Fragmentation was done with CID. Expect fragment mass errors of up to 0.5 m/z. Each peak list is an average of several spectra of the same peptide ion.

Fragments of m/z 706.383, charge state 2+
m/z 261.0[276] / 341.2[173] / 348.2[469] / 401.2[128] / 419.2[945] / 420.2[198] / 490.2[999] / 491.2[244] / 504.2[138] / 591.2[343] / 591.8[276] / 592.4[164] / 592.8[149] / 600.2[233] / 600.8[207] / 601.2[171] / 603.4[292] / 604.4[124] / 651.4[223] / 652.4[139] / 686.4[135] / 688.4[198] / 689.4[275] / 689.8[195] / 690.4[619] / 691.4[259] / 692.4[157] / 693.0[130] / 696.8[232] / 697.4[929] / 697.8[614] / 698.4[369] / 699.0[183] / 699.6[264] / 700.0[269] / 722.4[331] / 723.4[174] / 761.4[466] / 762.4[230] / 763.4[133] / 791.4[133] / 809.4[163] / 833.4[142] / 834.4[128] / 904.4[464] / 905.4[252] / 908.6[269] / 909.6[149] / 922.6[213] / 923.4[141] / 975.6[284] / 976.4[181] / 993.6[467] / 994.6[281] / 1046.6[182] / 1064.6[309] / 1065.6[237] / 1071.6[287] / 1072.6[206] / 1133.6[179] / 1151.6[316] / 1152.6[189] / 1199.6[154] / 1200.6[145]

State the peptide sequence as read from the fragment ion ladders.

With m/z 706.383 and charge 2+, the precursor has a neutral mass of 1410.751 Da.

We read the y series from the C-terminus, starting from water plus a proton (19.018):
y 348.2: +329.2 = a stretch that the mass alone does not identify
y 419.2: +71.0 = A
y 490.2: +71.0 = A
y 603.4: +113.2 = L/I
y 690.4: +87.0 = S
y 761.4: +71.0 = A
y 908.6: +147.2 = F
y 1071.6: +163.0 = Y
y 1199.6: +128.0 = K/Q
MH+ - last y ion: 212.2 = a gap that could be D + P, or L/I + V

In the b series, reading runs from the N-terminus and begins at a proton (1.007):
b 341.2: +340.2 = a stretch that the mass alone does not identify
b 504.2: +163.0 = Y
b 651.4: +147.2 = F
b 722.4: +71.0 = A
b 809.4: +87.0 = S
b 922.6: +113.2 = L/I
b 993.6: +71.0 = A
b 1064.6: +71.0 = A
b 1151.6: +87.0 = S
Last b ion to MH+ minus water: 242.1 = a gap that could be E + L/I, or K/Q + N

These steps get as far as [212.2 Da](K/Q)YFASLAAS[242.1 Da], leaving the gaps open. Mass does not tell L from I, so L stands for either.

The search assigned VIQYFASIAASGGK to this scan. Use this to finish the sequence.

212.2 Da is VI, whose residues add up to 212.152.
242.1 Da is GGK, whose residues add up to 242.138.
Peptide mass: 1410.751 Da (calculated).

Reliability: 99%
Ions assigned:
490.2: y6+
419.2: y5+
697.4: parent-H2O++
690.4: y8+
348.2: y4+
993.6: b9+
761.4: y9+
722.4: b6+
1151.6: b11+
1064.6: b10+
603.4: y7+
1071.6: y11+
975.6: b9-H2O+
994.6: b9+ isotope
908.6: y10+
691.4: y8+ isotope
491.2: y6+ isotope
1065.6: b10+ isotope
762.4: y9+ isotope
651.4: b5+
922.6: b8+
1072.6: y11+ isotope
420.2: y5+ isotope
1152.6: b11+ isotope
1046.6: b10-H2O+
976.4: b9-H2O+ isotope
1133.6: b11-H2O+
723.4: b6+ isotope
341.2: b3+
809.4: b7+
1199.6: y12+
909.6: y10+ isotope
1200.6: y12+ isotope
923.4: b8+ isotope
504.2: b4+
791.4: b7-H2O+
401.2: y5-H2O+
604.4: y7+ isotope